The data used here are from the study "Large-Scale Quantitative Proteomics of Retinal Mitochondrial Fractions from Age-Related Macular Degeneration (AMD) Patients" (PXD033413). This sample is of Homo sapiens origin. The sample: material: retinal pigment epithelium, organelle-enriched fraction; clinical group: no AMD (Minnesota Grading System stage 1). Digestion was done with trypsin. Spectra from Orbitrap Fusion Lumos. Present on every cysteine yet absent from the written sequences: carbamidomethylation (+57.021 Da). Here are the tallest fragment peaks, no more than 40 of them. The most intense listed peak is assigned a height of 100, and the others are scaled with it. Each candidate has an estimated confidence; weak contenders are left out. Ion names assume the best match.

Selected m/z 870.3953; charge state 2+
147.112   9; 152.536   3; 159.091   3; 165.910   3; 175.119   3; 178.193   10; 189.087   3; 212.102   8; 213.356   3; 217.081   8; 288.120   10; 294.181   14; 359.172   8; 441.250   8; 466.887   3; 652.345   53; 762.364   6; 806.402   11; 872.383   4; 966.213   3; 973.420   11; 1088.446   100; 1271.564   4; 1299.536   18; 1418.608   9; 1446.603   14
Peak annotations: 147.11: y1 +K; 294.18: y2 +F; 441.25: y3 +F; 652.35: y5 +PN; 762.36: y13^2; 217.08: b2 +SE; 288.12: b3 +A; 973.42: b9; 1088.45: b10 +D; 1299.54: b12 +PN; 1446.60: b13 +F; 189.09: a2; 1418.61: a13; 212.10: PN internal; 359.17: PNF internal
Call: SEAVADREDDPNFFK (firm)
Modifications: none; Formula: C75H110N20O28; Theoretical neutral mass: 1738.7798 Da; Mass error: -2.2 ppm; Share of listed intensity explained: 85%; Bonds covered: 7 of 14; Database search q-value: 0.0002; Organism: Homo sapiens; Observed mass: 1738.776 Da; Specificity: one end was not made by the enzyme; Order taken from the database: S1-E2, V4-D9, P11-N12